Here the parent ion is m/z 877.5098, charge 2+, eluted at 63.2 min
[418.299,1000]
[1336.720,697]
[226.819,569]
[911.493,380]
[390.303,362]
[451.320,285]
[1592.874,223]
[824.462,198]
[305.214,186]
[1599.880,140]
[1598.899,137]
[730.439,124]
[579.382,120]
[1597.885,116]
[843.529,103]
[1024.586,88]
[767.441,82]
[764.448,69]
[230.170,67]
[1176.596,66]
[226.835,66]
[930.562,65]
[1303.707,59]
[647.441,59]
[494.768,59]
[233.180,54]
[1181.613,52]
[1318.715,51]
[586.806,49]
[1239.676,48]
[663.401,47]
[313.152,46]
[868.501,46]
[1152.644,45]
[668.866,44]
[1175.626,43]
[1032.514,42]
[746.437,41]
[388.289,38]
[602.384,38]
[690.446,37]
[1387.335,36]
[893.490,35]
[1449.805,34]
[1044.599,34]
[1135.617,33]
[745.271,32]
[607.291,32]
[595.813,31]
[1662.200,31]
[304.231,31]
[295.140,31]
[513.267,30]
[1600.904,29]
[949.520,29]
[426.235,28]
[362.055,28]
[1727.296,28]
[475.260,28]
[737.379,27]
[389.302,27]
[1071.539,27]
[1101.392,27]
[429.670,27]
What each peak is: y1+ +K[+304.2071] = 451.320, y2+ +Q = 579.382, y4+ +GM = 767.441, y5+ +G = 824.462, y6+ +S = 911.493, y7+ +I = 1024.586, y8+ +Q = 1152.644, y9+ +S = 1239.676, y10+ +P = 1336.720, y10++ = 668.866, b1+ +[+304.2071]-L = 418.299, b3+ +PS = 602.384, b4+ +Q = 730.439, b5+ +I = 843.529, b6+ +S = 930.562, b8+ +GG = 1044.599, b9+ +M = 1175.626, b10+ +Q = 1303.707, y6-H2O+ = 893.490, y8-NH3+ = 1135.617, y10-H2O+ = 1318.715, a1+ = 390.303, parent-H2O++ = 868.501, int(PSQ-H2O) = 295.140, int(PSQ) = 313.152, int(PSQI) = 426.235, int(PSQIS) = 513.267, whole tag = 305.214
First choice: [+304.2071]-LPSQISGGMQK[+304.2071], probability 99%
PTMs: a TMTpro tag on the N-terminus and a TMTpro tag on K11
Formula: C64[13C]14H134N16[15N]4O22S
Monoisotopic mass: 1753.0053 Da
Share of listed intensity explained: 64%
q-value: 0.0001
Protein: ABC-type organic solvent transport system ATP-binding protein (Bd3121, Q6MIN2)
Protein's organism: Bdellovibrio bacteriovorus

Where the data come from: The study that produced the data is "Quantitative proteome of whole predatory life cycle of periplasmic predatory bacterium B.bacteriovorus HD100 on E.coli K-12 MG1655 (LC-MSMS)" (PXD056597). Taxonomy: Bdellovibrio bacteriovorus HD100. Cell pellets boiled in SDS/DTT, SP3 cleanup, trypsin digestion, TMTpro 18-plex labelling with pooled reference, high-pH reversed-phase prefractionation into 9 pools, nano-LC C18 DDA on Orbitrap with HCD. Recorded for this sample: strain: HD100 and K-12 MG1655; material: cell pellet; genotype: wild type; medium: Ca/HEPES buffer. The peptides result from digestion with trypsin. The instrument used was Orbitrap Fusion Lumos.